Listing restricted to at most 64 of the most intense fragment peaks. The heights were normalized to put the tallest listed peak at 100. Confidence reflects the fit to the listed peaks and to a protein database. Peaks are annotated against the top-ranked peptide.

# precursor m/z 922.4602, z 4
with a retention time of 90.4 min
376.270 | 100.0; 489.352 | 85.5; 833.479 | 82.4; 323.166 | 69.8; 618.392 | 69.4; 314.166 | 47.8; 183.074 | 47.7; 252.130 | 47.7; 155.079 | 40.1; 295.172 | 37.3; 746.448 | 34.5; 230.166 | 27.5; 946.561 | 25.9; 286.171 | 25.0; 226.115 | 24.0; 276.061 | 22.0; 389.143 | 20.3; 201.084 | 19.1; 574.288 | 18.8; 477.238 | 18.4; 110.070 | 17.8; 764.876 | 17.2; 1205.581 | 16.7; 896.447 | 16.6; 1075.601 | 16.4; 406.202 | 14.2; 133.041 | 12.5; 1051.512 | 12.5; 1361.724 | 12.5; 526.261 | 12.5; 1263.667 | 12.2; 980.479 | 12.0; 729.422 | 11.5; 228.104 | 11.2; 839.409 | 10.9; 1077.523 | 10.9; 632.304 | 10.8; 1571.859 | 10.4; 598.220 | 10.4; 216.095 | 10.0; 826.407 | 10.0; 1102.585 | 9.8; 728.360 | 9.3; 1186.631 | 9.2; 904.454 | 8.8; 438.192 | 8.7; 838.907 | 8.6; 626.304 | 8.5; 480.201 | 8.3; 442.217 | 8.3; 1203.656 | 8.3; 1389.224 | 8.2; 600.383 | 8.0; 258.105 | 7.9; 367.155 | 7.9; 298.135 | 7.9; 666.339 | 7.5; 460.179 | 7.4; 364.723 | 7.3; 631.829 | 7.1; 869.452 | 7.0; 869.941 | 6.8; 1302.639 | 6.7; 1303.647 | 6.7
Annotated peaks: immonium H (110.070), immonium C(cam) (133.041), int(PG) (155.079), b2-18 (183.074), b2 (201.084), int(SQ) (216.095), int(PGA) (226.115), whole tag (230.166), int(PPG) (252.130), int(QE) (258.105), int(C(+57.02)D) (276.061), a3 (286.171), b3 (314.166), int(PPGA) (323.166), y4-18(2+) (364.723), int(DPPG) (367.155), y1 (376.270), int(LC(+57.02)D) (389.143), int(PGPPG) (406.202), int(ALC(+57.02)D) (460.179), int(PPGAPG) (477.238), y2 (489.352), y3-18 (600.383), y3 (618.392), int(PLSAQE) (626.304), y4-17 (729.422), y4 (746.448), y5 (833.479), y6 (946.561), y7 (1075.601), y8-17 (1186.631), y8 (1203.656), y10 (1361.724), y12 (1571.859)
Peptide call: (+42.01)-SALC(+57.02)DPPGAPGPPGPAPATHGPAPLSAQELSQEIK(+229.16)
Probability: 90%
Chemical formula: C159[13C]4H257N42[15N]O52S; Mass error: -13.4 ppm; Intensity explained: 74%; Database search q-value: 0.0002; From protein: Integrator complex subunit 5 (Ints5, Q8CHT3); Location: 2-36; Taxon: Mus musculus; Measured neutral mass: 3685.812 Da

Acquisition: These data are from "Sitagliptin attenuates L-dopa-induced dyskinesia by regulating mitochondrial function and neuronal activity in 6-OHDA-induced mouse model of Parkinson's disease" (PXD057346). The origin of the sample is Mus musculus. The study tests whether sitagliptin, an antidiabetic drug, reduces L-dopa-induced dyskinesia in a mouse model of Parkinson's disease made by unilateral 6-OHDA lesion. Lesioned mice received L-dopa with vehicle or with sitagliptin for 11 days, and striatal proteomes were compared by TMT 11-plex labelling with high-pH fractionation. Sample details: run type: fraction series; material: striatum; mixed conditions: vehicle + L-dopa and sitagliptin + L-dopa; fraction: fraction 09. Proteins were digested with trypsin. Acquisition details: instrument Orbitrap Exploris 240, fragmentation HCD.